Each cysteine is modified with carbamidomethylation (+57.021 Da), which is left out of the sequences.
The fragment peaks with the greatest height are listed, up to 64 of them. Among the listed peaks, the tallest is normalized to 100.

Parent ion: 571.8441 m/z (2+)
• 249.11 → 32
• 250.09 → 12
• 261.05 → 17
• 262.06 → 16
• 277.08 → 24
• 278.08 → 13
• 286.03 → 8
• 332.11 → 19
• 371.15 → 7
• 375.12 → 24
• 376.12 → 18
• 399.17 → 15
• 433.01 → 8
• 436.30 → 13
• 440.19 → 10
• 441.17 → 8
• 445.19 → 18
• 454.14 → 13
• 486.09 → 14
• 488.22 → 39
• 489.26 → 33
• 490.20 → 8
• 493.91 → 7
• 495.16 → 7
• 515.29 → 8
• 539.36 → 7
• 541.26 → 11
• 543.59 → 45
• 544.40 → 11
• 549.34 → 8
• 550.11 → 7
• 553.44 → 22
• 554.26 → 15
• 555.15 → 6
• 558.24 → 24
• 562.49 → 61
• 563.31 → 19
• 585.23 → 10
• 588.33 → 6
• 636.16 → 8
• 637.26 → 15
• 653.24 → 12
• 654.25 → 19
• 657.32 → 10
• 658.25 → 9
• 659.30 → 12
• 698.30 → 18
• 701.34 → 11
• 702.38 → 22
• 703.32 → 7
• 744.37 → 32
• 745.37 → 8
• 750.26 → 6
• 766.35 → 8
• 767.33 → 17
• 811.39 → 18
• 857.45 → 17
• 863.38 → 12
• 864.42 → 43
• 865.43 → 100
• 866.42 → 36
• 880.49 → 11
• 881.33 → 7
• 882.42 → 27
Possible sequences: {"GDIISVIIANK": "very strong"}
Modified residues: none
Theoretical neutral mass: 1141.6707 Da
Mass error: +2.6 ppm
Cleavages seen: 8 of 10
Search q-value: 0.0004
Peak identities:
• 249.11 → 32 = ?
• 250.09 → 12 = ?
• 261.05 → 17 = y2
• 262.06 → 16 = ?
• 277.08 → 24 = ?
• 278.08 → 13 = ?
• 286.03 → 8 = b3
• 332.11 → 19 = y3
• 371.15 → 7 = a4
• 375.12 → 24 = ?
• 376.12 → 18 = ?
• 399.17 → 15 = b4
• 433.01 → 8 = ?
• 436.30 → 13 = ?
• 440.19 → 10 = ?
• 441.17 → 8 = ?
• 445.19 → 18 = y4
• 454.14 → 13 = ?
• 486.09 → 14 = b5
• 488.22 → 39 = ?
• 489.26 → 33 = ?
• 490.20 → 8 = ?
• 493.91 → 7 = ?
• 495.16 → 7 = ?
• 515.29 → 8 = ?
• 539.36 → 7 = ?
• 541.26 → 11 = y5-NH3
• 543.59 → 45 = y10 2+
• 544.40 → 11 = ?
• 549.34 → 8 = ?
• 550.11 → 7 = ?
• 553.44 → 22 = ?
• 554.26 → 15 = ?
• 555.15 → 6 = ?
• 558.24 → 24 = y5
• 562.49 → 61 = parent-H2O 2+
• 563.31 → 19 = ?
• 585.23 → 10 = b6
• 588.33 → 6 = ?
• 636.16 → 8 = ?
• 637.26 → 15 = ?
• 653.24 → 12 = ?
• 654.25 → 19 = ?
• 657.32 → 10 = y6
• 658.25 → 9 = ?
• 659.30 → 12 = ?
• 698.30 → 18 = b7
• 701.34 → 11 = ?
• 702.38 → 22 = ?
• 703.32 → 7 = ?
• 744.37 → 32 = y7
• 745.37 → 8 = y7 isotope
• 750.26 → 6 = ?
• 766.35 → 8 = ?
• 767.33 → 17 = ?
• 811.39 → 18 = b8
• 857.45 → 17 = y8
• 863.38 → 12 = ?
• 864.42 → 43 = b9-H2O
• 865.43 → 100 = ?
• 866.42 → 36 = ?
• 880.49 → 11 = ?
• 881.33 → 7 = ?
• 882.42 → 27 = b9

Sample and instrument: Sample conditions: run type: standard; material: synthetic tryptic peptide pool. The instrument was Orbitrap Fusion ETD, and the fragmentation method was CID. Fragment m/z values are accurate only to about 0.5. The peptides are synthetic standards.